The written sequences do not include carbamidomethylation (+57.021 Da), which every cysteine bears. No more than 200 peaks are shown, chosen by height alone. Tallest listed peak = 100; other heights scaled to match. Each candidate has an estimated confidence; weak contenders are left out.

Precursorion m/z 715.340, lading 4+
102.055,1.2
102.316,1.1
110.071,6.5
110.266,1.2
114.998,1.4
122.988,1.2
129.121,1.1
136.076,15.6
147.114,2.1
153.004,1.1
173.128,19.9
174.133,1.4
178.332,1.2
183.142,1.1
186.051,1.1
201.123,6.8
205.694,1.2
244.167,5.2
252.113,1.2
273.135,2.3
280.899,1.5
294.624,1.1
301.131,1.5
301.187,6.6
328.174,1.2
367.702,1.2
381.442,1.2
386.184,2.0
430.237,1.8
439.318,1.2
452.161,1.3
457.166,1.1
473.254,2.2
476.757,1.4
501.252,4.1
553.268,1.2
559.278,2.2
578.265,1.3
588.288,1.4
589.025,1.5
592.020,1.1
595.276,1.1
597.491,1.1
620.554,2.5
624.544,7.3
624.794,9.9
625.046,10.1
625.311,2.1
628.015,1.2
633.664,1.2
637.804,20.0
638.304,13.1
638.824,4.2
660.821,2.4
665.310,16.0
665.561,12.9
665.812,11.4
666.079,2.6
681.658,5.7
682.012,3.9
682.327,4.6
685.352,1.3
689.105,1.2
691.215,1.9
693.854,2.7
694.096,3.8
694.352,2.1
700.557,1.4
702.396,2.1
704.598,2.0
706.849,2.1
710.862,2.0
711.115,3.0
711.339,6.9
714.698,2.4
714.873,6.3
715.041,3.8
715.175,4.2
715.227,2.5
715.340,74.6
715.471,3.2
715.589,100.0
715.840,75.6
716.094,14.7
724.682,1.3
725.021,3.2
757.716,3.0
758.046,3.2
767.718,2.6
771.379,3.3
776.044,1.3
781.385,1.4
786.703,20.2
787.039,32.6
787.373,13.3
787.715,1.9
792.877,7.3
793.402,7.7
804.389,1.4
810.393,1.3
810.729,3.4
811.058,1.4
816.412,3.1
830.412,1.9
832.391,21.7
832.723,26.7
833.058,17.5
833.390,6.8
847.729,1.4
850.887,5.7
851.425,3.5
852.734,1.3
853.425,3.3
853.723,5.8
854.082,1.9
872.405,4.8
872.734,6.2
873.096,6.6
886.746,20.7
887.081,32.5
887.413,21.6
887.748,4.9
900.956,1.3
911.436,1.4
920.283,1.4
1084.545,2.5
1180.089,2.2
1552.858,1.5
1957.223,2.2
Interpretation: SLYHSVEWRPAEEPRSYPDEEGPK
Confidence in the match: 0.99
Theoretical neutral mass: 2857.3307 Da | Explained intensity: 80% | Cleavages seen: 14 of 23 | Order taken from the database: S1-L2, W8-R9, P10-E13, P14-Y17, P18-D19
Identified fragments: 147.11 (y1) | 244.17 (y2) | 301.19 (y3) | 430.24 (y4) | 559.28 (y5) | 386.18 (y7²⁺) | 637.80 (y11²⁺) | 850.89 (y15²⁺) | 681.66 (y17³⁺) | 724.68 (y18³⁺) | 786.70 (y20³⁺) | 832.39 (y21³⁺) | 624.54 (y21⁴⁺) | 886.75 (y22³⁺) | 665.31 (y22⁴⁺) | 201.12 (b2) | 501.25 (b4) | 588.29 (b5) | 792.88 (b13²⁺) | 810.39 (b20³⁺) | 872.41 (b22³⁺) | 173.13 (a2) | 473.25 (a4) | 715.34 (precursor⁴⁺) | 273.14 (internal YH-CO) | 301.13 (internal YH) | 102.06 (immonium E) | 110.07 (immonium H) | 136.08 (immonium Y) | 174.13 (a2 isotope) | 624.79 (y21⁴⁺ isotope) | 625.05 (y21⁴⁺ 2nd isotope) | 638.30 (y11²⁺ isotope) | 665.56 (y22⁴⁺ isotope) | 665.81 (y22⁴⁺ 2nd isotope) | 715.59 (precursor⁴⁺ isotope) | 715.84 (precursor⁴⁺ 2nd isotope) | 716.09 (precursor⁴⁺ 3rd isotope) | 725.02 (y18³⁺ isotope) | 787.04 (y20³⁺ isotope) | 787.37 (y20³⁺ 2nd isotope) | 810.73 (b20³⁺ isotope) | 811.06 (b20³⁺ 2nd isotope) | 832.72 (y21³⁺ isotope) | 833.06 (y21³⁺ 2nd isotope) | 833.39 (y21³⁺ 3rd isotope) | 872.73 (b22³⁺ isotope) | 887.08 (y22³⁺ isotope) | 887.41 (y22³⁺ 2nd isotope) | 887.75 (y22³⁺ 3rd isotope)

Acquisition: Organism of origin: Homo sapiens. Proteolysis: trypsin. Spectra were acquired by HCD fragmentation.